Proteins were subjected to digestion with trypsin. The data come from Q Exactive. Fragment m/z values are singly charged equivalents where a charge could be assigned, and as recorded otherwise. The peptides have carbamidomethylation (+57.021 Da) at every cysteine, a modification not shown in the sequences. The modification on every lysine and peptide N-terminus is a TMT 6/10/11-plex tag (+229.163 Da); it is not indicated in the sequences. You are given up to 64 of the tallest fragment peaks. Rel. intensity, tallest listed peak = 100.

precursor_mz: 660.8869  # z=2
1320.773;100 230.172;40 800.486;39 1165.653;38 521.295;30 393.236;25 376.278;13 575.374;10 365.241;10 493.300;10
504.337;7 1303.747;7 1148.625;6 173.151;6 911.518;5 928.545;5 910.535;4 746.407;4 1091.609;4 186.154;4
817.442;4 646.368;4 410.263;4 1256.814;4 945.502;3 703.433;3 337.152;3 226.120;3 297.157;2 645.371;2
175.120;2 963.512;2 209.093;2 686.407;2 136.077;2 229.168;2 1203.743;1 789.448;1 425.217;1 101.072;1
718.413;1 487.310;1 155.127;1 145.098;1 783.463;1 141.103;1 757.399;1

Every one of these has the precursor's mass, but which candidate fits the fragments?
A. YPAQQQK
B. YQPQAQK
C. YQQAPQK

YQPQAQK, listed as B. Tally of matched b and y ions: 6 for A, 11 for B and 8 for C.

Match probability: 99%
Fragment annotation: y1 = 376.278, y2 = 504.337, y3 = 575.374, y4 = 703.433, y5 = 800.486, y6 = 928.545, b1 = 393.236, b2 = 521.295, b4 = 746.407, b5 = 817.442, b6 = 945.502, y2-NH3 = 487.310, y4-NH3 = 686.407, y5-NH3 = 783.463, y6-NH3 = 911.518, a1 = 365.241, a2 = 493.300, a4 = 718.413, a5 = 789.448, parent = 1320.773, int(QP) = 226.120, int(PQA) = 297.157, int(QPQA) = 425.217, Q immonium = 101.072, Y immonium = 136.077, intact tag = 230.172